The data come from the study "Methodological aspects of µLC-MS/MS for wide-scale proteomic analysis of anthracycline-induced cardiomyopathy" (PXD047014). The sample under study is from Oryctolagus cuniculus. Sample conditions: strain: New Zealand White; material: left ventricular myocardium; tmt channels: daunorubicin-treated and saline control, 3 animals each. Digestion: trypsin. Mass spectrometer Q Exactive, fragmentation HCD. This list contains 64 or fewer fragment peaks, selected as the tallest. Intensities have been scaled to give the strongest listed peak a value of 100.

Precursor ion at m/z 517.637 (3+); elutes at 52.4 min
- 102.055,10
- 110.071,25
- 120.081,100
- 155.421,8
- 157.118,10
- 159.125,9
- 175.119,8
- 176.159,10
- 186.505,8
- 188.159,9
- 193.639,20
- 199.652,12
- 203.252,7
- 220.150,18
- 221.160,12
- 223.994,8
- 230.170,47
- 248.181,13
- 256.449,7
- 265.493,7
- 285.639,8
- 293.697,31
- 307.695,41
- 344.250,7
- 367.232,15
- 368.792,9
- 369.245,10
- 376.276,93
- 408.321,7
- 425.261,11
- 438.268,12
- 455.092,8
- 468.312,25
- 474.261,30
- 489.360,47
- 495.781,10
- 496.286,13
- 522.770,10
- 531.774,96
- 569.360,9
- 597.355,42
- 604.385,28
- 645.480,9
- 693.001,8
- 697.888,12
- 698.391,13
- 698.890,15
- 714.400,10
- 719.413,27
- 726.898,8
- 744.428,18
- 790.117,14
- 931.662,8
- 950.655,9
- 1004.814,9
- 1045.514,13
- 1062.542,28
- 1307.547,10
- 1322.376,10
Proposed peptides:
1. [TMT6plex]-RVEFADDIK[TMT6plex]	99%
Monoisotopic mass: 1549.8870 Da; Bonds covered: 6 of 8; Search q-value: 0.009; Order not shown by the fragments: V2-E3, F4-A5
Identified fragments:
102.055  imm E
120.081  imm F
193.639  b(1)++
230.170  whole tag
307.695  b(3)++
376.276  y(1)+
468.312  b(2)-NH3+
474.261  b(6)++
489.360  y(2)+
522.770  b(7)-H2O++
531.774  b(7)++
597.355  b(3)-NH3+
604.385  y(3)+
719.413  y(4)+
744.428  b(4)-NH3+
1045.514  b(7)-NH3+
1062.542  b(7)+